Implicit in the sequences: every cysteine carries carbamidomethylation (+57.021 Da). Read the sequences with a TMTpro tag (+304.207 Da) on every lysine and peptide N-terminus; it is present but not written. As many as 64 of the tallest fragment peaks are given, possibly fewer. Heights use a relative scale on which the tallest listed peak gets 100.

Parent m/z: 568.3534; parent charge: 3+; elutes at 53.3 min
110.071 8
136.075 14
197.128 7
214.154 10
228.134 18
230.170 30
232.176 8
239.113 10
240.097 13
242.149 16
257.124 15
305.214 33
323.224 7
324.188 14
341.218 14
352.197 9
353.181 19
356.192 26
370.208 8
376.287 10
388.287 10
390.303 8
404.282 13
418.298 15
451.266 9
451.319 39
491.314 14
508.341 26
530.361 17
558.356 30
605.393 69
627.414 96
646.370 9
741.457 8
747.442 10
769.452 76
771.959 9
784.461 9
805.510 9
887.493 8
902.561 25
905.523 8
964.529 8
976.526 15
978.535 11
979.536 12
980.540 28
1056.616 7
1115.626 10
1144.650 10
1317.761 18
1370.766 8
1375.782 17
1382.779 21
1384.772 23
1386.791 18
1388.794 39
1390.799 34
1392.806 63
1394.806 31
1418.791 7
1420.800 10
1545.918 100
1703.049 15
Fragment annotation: tag ion = 305.214 | a1 = 376.287 | b1 = 404.282 | y1 = 451.319 | b2 = 491.314 | b5-NH3 = 784.461 | y5 = 805.510 | y6 = 902.561 | precursor = 1703.049
Candidate: VSPGRPPGSIK [strong]
Explained intensity: 13% | Protein match: UPF0461 protein C5orf24 homolog (Q80X32) | Residues: 136-146

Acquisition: Sample from Mus musculus. Conditions of this sample: material: chondrocytes; extract: total protein (unenriched); fraction: 03. The peptides come from proteins digested with trypsin. Measured on Orbitrap Fusion Lumos.